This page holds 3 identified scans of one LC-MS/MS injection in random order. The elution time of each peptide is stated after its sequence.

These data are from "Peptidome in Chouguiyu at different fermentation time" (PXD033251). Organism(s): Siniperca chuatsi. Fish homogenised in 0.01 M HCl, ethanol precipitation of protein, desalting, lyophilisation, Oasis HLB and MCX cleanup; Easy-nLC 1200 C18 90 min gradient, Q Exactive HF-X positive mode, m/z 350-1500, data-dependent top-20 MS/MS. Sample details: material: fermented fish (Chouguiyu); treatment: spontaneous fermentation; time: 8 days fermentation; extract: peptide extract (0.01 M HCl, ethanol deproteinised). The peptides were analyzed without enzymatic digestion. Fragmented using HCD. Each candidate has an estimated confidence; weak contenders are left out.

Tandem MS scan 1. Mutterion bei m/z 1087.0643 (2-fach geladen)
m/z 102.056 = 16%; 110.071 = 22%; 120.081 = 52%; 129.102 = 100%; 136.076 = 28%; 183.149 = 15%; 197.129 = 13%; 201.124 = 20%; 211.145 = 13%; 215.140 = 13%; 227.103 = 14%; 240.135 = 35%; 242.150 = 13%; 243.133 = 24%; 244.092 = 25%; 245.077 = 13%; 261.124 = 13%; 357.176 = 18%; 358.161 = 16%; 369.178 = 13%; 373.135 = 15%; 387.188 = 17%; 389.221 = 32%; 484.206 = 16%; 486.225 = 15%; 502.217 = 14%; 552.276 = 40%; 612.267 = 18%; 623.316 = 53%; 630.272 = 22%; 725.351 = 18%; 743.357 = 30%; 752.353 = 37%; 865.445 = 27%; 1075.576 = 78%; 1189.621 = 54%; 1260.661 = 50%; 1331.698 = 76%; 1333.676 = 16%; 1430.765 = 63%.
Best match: GSLEDQIVAANPLLEAYGNAK
How sure: 99%
Ion assignments:
102.056 Imm-E
129.102 y1-H2O
136.076 Imm-Y
183.149 internal-PL-CO
201.124 y2-NH3
211.145 internal-PL
215.140 internal-LE-CO
240.135 b3-H2O
242.150 internal-QI
243.133 internal-LE
244.092 internal-DQ
245.077 internal-ED
357.176 internal-DQI
358.161 internal-LED
369.178 b4-H2O
373.135 internal-EDQ
387.188 b4
484.206 b5-H2O
502.217 b5
552.276 y5
612.267 b6-H2O
623.316 y6
630.272 b6
725.351 b7-H2O
743.357 b7
752.353 y7
865.445 y8
1075.576 y10
1189.621 y11
1260.661 y12
1331.698 y13
1430.765 y14
Retention time: 72.2 min

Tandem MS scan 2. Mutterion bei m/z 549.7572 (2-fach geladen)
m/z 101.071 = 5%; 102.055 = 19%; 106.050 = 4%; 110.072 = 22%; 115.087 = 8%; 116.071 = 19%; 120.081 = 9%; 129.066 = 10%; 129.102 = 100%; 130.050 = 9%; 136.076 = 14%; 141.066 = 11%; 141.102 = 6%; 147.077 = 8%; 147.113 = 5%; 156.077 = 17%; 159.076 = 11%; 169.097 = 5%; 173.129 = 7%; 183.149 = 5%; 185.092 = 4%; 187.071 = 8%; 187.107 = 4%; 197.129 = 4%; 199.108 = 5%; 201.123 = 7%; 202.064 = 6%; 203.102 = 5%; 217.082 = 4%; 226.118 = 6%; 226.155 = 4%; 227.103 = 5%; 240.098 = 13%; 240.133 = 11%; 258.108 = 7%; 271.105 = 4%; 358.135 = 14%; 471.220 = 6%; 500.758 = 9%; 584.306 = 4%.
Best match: EQEQLISDH
How sure: 99%
Ion assignments:
101.071 Imm-Q
102.055 a1
110.072 Imm-H
156.077 y1
240.098 b2-H2O
258.108 b2
271.105 y2
358.135 y3
471.220 y4
584.306 y5
Retention time: 21.0 min

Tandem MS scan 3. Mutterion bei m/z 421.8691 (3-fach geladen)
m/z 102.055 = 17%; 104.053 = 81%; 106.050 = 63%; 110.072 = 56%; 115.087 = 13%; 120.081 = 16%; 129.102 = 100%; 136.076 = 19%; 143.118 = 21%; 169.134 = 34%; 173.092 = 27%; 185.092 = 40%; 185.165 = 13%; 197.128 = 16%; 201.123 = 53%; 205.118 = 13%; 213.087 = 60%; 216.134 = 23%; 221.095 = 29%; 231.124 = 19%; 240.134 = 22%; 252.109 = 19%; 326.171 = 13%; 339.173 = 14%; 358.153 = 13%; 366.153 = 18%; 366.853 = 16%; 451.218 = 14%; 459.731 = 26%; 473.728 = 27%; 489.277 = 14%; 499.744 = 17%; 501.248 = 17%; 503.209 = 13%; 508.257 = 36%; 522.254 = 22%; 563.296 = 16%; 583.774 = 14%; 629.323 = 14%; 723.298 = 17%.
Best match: PDLSKHNNHMA
How sure: 99%
Ion assignments:
104.053 Imm-M
110.072 Imm-H
185.092 a2
213.087 b2
221.095 y2
326.171 b3
358.153 y3
366.153 internal-HNN
503.209 internal-HNNH
522.254 b9^2
583.774 y10^2
723.298 y6
Retention time: 26.5 min